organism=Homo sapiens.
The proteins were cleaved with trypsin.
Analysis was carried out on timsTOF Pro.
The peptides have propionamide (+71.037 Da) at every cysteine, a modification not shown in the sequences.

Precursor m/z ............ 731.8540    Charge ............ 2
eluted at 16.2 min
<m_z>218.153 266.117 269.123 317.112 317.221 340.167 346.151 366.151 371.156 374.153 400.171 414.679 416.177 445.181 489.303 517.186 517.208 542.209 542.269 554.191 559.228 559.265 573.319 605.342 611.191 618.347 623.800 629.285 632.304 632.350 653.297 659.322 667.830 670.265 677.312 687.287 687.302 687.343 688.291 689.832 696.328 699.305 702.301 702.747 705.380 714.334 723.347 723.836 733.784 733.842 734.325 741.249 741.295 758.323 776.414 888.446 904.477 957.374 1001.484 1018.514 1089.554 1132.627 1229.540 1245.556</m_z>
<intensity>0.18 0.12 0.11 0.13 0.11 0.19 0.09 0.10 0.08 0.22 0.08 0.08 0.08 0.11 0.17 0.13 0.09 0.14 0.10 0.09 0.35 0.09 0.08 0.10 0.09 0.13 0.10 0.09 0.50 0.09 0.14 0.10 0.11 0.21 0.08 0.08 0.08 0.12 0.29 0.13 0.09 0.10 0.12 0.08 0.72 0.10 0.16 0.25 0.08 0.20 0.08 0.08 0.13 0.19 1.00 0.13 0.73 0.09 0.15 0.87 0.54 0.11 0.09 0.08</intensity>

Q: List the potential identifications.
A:
#1 AGACANQASETAVAK [99%]

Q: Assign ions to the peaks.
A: 218.153 (y2) | 317.221 (y3) | 489.303 (y5) | 618.347 (y6) | 705.380 (y7) | 776.414 (y8) | 904.477 (y9) | 1018.514 (y10) | 1089.554 (y11) | 632.304 (y12++) | 667.830 (y13++) | 696.328 (y14++) | 374.153 (b4) | 445.181 (b5) | 559.228 (b6) | 687.287 (b7) | 758.323 (b8) | 1245.556 (b13) | 1001.484 (y10-NH3) | 623.800 (y12-NH3++) | 659.322 (y13-NH3++) | 542.209 (b6-NH3) | 670.265 (b7-NH3) | 741.295 (b8-NH3) | 957.374 (b10-NH3) | 723.347 (parent-NH3++) | 416.177 (int QASE)

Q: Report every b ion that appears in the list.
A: b4, b5, b6, b7, b8 and b13.

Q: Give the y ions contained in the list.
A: y2, y3, y5, y6, y7, y8, y9, y10, y11, y12, y13 and y14.

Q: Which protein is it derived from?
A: ATP-citrate synthase (ACLY, P53396), residues 761 to 775.

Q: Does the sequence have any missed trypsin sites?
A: Missed sites: 0.